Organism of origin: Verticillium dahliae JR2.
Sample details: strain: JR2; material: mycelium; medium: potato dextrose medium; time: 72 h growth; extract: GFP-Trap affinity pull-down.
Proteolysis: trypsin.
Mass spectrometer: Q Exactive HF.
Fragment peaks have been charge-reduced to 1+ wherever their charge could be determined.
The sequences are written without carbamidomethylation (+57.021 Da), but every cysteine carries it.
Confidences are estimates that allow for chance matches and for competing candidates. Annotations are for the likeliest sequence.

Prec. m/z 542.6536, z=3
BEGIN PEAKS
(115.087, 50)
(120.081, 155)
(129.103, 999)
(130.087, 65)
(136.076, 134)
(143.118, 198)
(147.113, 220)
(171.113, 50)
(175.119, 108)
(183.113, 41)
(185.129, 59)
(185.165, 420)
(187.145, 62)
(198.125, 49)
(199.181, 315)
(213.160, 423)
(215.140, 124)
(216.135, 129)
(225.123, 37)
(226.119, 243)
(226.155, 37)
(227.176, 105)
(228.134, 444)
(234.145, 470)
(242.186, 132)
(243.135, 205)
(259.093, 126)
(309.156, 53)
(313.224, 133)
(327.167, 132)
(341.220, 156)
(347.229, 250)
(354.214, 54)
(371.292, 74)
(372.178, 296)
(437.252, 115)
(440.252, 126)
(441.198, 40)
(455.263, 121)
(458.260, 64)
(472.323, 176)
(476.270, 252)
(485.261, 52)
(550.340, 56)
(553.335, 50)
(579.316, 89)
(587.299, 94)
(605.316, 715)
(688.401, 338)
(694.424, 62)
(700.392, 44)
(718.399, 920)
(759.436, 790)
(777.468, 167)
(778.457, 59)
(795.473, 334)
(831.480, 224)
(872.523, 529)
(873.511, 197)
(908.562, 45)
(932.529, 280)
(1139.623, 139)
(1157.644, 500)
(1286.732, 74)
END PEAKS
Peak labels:
y1-H2O: 129.10
y1-NH3: 130.09
int(GL-CO): 143.12
y1: 147.11
int(GL): 171.11
int(TL-CO): 187.15
int(PQ-CO): 198.13
int(LI-CO): 199.18
int(TL): 215.14
y2-H2O: 216.14
int(IE-H2O): 225.12
int(PQ): 226.12
b5-H2O^2: 226.16
int(LI): 227.18
b3: 228.13
y2: 234.15
int(IK): 242.19
int(IE): 243.14
int(EE): 259.09
int(PQT-H2O): 309.16
a4: 313.22
int(PQT): 327.17
b4: 341.22
y3: 347.23
int(KPQ): 354.21
int(IEE): 372.18
int(PQTL): 440.25
int(KPQT): 455.26
y4-H2O: 458.26
y4: 476.27
int(LIEE): 485.26
int(PQTLI): 553.34
y5-H2O: 587.30
y5: 605.32
b13-NH3^2: 688.40
b7: 694.42
y6-H2O: 700.39
y6: 718.40
b8-H2O: 777.47
b8: 795.47
y7: 831.48
b9: 908.56
y8: 932.53
y10-H2O: 1139.62
y10: 1157.64
Best hit: GGLIKPQTLIEELSK (confident)
Formula: C73H128N18O23
Backbone bonds with an ion: 11 of 14
Organism: Verticillium dahliae
Observed mass: 1624.939 Da
Order taken from the database: G1-L3, P6-Q7